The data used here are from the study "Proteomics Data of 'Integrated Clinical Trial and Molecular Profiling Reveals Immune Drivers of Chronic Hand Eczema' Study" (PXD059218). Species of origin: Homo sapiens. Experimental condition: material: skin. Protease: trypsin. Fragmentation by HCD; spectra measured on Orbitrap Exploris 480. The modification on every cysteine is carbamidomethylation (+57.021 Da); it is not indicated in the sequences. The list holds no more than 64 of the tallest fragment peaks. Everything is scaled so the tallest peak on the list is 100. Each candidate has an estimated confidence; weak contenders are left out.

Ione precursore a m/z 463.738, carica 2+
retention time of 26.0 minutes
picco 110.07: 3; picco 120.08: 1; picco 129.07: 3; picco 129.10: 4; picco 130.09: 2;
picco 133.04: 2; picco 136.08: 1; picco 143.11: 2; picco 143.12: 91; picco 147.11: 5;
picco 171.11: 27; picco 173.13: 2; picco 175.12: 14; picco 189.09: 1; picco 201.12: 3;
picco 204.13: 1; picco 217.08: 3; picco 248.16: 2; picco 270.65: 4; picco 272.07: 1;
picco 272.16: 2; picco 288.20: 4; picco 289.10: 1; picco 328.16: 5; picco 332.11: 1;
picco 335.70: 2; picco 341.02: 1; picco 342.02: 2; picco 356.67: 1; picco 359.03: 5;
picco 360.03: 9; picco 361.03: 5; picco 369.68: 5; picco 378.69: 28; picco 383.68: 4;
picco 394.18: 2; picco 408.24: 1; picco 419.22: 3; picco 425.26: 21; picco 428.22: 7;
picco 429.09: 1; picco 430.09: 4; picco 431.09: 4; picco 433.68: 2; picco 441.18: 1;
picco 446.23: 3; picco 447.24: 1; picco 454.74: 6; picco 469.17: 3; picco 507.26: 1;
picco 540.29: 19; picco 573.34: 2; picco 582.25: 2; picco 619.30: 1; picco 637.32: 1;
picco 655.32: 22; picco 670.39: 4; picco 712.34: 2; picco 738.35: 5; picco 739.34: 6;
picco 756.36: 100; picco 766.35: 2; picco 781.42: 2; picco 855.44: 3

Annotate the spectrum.
175.12  y1 +R
288.20  y2 +I
425.26  y3 +H
540.29  y4 +D
270.65  y4^2
655.32  y5 +D
328.16  y5^2
756.36  y6 +T
378.69  y6^2
855.44  y7 +V
428.22  y7^2
171.11  b2 +AV
272.16  b3 +T
408.24  y3-NH3
738.35  y6-H2O
739.34  y6-NH3
369.68  y6-H2O^2
419.22  y7-H2O^2
143.12  a2
454.74  precursor-H2O^2
173.13  internal VT-CO
189.09  internal TD-CO
201.12  internal VT
217.08  internal TD
332.11  internal TDD
469.17  internal TDDH
110.07  immonium H

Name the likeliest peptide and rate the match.
#1 AVTDDHIR (99%)

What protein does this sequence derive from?
Flavin reductase (NADPH) (BLVRB, P30043), residues 127 to 134.

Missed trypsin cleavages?
None present.